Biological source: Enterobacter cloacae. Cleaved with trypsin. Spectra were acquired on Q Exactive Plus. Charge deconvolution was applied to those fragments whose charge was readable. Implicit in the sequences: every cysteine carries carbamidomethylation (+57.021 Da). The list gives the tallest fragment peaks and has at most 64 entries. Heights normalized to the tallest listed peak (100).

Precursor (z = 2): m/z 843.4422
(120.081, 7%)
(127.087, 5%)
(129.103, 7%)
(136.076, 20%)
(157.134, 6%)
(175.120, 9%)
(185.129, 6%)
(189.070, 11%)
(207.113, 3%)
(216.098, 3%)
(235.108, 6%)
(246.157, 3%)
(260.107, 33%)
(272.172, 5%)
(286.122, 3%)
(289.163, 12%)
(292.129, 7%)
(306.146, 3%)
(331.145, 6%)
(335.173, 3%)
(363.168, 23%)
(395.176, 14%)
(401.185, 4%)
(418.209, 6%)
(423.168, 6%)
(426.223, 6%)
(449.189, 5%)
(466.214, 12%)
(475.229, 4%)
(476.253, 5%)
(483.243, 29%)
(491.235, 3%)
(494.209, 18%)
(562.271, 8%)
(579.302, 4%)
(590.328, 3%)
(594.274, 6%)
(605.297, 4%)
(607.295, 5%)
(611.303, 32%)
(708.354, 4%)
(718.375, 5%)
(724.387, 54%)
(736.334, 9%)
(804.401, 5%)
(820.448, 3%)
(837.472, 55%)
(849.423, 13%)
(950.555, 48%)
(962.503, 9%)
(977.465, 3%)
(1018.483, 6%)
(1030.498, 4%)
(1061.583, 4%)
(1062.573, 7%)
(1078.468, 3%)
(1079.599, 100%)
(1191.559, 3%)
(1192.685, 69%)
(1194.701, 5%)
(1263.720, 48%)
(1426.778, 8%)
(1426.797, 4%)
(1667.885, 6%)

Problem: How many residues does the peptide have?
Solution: It contains 16 residues.

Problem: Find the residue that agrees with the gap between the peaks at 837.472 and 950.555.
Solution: The two peaks differ by 113.083; this matches leucine or isoleucine (L/I), residue mass 113.084.

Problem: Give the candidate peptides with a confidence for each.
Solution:
1. MGAYAIELLLQGHGGR (0.99)

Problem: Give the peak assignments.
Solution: 175.120 y1, 289.163 y3, 426.223 y4, 483.243 y5, 611.303 y6, 724.387 y7, 837.472 y8, 950.555 y9, 1079.599 y10, 1192.685 y11, 1263.720 y12, 1426.778 y13, 189.070 b2, 260.107 b3, 423.168 b4, 494.209 b5, 607.295 b6, 736.334 b7, 849.423 b8, 962.503 b9, 466.214 y5-NH3, 594.274 y6-NH3, 820.448 y8-NH3, 1061.583 y10-H2O, 1062.573 y10-NH3, 395.176 a4, 579.302 a6, 157.134 AI-CO internal, 185.129 AI internal, 207.113 AY-CO internal, 235.108 AY internal, 292.129 GAY internal, 306.146 AYA internal, 363.168 GAYA internal, 136.076 imm(Y)

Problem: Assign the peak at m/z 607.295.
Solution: The peak at m/z 607.295 belongs to b6, i.e. the first 6 residues (MGAYAI), charge 1+.

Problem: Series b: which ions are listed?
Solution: b2, b3, b4, b5, b6, b7, b8 and b9.

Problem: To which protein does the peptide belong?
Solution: ATP-dependent 6-phosphofructokinase (pfkA, A0A7H8UBM8), residues 268 to 283.

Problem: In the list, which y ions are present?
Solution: y1, y3, y4, y5, y6, y7, y8, y9, y10, y11, y12 and y13.